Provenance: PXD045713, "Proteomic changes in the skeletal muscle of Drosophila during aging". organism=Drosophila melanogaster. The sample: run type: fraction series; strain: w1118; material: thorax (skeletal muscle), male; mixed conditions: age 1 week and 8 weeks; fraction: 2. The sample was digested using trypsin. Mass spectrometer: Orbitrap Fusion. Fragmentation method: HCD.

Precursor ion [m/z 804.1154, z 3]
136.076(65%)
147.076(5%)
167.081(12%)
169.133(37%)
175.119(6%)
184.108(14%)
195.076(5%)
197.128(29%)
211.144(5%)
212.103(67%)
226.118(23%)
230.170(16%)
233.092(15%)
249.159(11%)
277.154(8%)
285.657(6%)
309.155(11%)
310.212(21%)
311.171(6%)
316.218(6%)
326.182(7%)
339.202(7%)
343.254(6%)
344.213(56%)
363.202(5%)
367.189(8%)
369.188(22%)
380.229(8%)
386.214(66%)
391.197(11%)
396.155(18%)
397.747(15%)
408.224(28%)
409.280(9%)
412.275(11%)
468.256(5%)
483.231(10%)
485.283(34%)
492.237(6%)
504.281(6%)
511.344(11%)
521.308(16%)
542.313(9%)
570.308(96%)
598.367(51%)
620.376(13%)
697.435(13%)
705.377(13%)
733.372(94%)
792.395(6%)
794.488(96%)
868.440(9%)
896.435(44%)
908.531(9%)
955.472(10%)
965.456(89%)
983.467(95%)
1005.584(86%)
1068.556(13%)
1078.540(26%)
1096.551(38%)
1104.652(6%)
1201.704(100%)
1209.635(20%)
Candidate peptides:
#1 [TMT6plex]-NPEYYSIIPVPNPVIVPGGR (0.99)
PTMs: a TMT 6/10/11-plex tag on the N-terminus
Molecular formula: C110[13C]4H177N26[15N]O30
Calculated monoisotopic mass: 2409.3259 Da
Error: -0.6 ppm
Matched intensity: 88%
Backbone bonds with an ion: 16 of 19
Residues whose order the peaks leave open: P2-E3, P17-G19
Labelled peaks:
136.076(65%) imm(Y)
147.076(5%) n/a
167.081(12%) n/a
169.133(37%) int PV-CO
175.119(6%) y1
184.108(14%) int PN-CO
195.076(5%) n/a
197.128(29%) int PV
211.144(5%) int IP
212.103(67%) int PN
226.118(23%) n/a
230.170(16%) cleaved tag
233.092(15%) n/a
249.159(11%) n/a
277.154(8%) n/a
285.657(6%) n/a
309.155(11%) int PNP
310.212(21%) int IPV
311.171(6%) int VPN
316.218(6%) a1
326.182(7%) n/a
339.202(7%) n/a
343.254(6%) n/a
344.213(56%) b1
363.202(5%) n/a
367.189(8%) n/a
369.188(22%) y4-NH3
380.229(8%) n/a
386.214(66%) y4
391.197(11%) n/a
396.155(18%) n/a
397.747(15%) y8²⁺
408.224(28%) int PVPN
409.280(9%) int PVIV
412.275(11%) n/a
468.256(5%) y5-NH3
483.231(10%) n/a
485.283(34%) y5
492.237(6%) n/a
504.281(6%) n/a
511.344(11%) n/a
521.308(16%) int PNPVI
542.313(9%) a3
570.308(96%) b3
598.367(51%) y6
620.376(13%) int PNPVIV
697.435(13%) y7
705.377(13%) a4
733.372(94%) b4
792.395(6%) n/a
794.488(96%) y8
868.440(9%) a5
896.435(44%) b5
908.531(9%) y9
955.472(10%) a6
965.456(89%) b6-H2O
983.467(95%) b6
1005.584(86%) y10
1068.556(13%) a7
1078.540(26%) b7-H2O
1096.551(38%) b7
1104.652(6%) y11
1201.704(100%) y12
1209.635(20%) b8